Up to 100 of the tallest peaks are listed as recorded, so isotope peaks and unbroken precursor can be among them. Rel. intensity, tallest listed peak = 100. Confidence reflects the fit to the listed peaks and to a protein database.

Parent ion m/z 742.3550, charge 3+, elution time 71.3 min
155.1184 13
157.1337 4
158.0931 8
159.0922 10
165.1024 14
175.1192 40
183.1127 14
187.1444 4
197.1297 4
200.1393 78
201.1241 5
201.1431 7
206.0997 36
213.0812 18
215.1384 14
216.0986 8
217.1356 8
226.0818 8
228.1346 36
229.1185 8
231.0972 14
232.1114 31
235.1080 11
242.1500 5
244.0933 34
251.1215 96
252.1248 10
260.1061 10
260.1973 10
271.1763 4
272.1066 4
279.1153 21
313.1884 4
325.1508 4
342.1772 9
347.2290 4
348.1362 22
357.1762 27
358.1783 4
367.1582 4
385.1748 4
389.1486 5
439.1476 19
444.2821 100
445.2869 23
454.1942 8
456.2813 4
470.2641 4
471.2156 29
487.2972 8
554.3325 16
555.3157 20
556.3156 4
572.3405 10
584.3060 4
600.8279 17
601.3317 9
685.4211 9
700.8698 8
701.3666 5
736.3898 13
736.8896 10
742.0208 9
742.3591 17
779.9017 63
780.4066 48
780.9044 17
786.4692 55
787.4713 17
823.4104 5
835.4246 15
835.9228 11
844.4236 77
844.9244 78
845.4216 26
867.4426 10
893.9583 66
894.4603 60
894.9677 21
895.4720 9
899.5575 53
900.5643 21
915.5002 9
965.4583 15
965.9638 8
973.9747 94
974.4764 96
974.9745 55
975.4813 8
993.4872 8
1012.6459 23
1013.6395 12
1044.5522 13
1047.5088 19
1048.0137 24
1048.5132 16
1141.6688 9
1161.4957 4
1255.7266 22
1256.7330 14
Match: MFC(cam)VESAAEREEWIQAIR
Confidence in the match: 99%
PTMs: carbamidomethylation on C3; Elemental formula: C96H149N27O30S2; Calculated mass: 2224.0405 Da; Mass error: +1.2 ppm; Intensity explained: 60%; Backbone bonds with an ion: 13 of 17; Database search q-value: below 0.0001; Protein: non-specific serine/threonine protein kinase (DPMN_097458, A0A9D4LBT6); Location: 88-105; Organism: Dreissena polymorpha; Residues the ladder does not order: A8-E9, W13-I14, Q15-I17
Assigned peaks: 158.0931 y1-NH3, 159.0922 imm W, 175.1192 y1, 201.1241 internal VE-CO, 229.1185 internal VE, 232.1114 internal C(cam)V-CO, 242.1500 internal IQ, 251.1215 a2, 252.1248 a2 isotope, 260.1061 internal C(cam)V, 271.1763 y2-NH3, 279.1153 b2, 313.1884 internal IQA, 389.1486 internal C(cam)VE, 439.1476 b3, 487.2972 y4, 600.8279 y9++, 601.3317 y9++ isotope, 700.8698 y11++, 701.3666 y11++ isotope, 736.3898 y12++, 736.8896 y12++ isotope, 742.3591 precursor+++, 779.9017 y13++, 780.4066 y13++ isotope, 780.9044 y13++ 2nd isotope, 786.4692 y6, 787.4713 y6 isotope, 835.4246 y14-H2O++, 835.9228 y14-H2O++ isotope, 844.4236 y14++, 844.9244 y14++ isotope, 845.4216 y14++ 2nd isotope, 893.9583 y15++, 894.4603 y15++ isotope, 894.9677 y15++ 2nd isotope, 895.4720 y15++ 3rd isotope, 915.5002 y7, 965.4583 y16-NH3++, 965.9638 y16-NH3++ isotope, 973.9747 y16++, 974.4764 y16++ isotope, 974.9745 y16++ 2nd isotope, 975.4813 y16++ 3rd isotope, 1044.5522 y8, 1047.5088 y17++, 1048.0137 y17++ isotope, 1048.5132 y17++ 2nd isotope
Apparently also in the isolation window: NINEIITLQPSLK (2+, m/z 741.93): 228.1346 b2, 260.1973 y2, 342.1772 b3, 347.2290 y3, 444.2821 y4, 572.3405 y5, 584.3060 b5, 685.4211 y6, 899.5575 y8, 1012.6459 y9, 1255.7266 y11

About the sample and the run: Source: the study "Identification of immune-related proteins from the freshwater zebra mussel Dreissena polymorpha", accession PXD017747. The biological source of the sample is Dreissena polymorpha. Proteins were subjected to digestion with trypsin. Recorded on Q Exactive HF.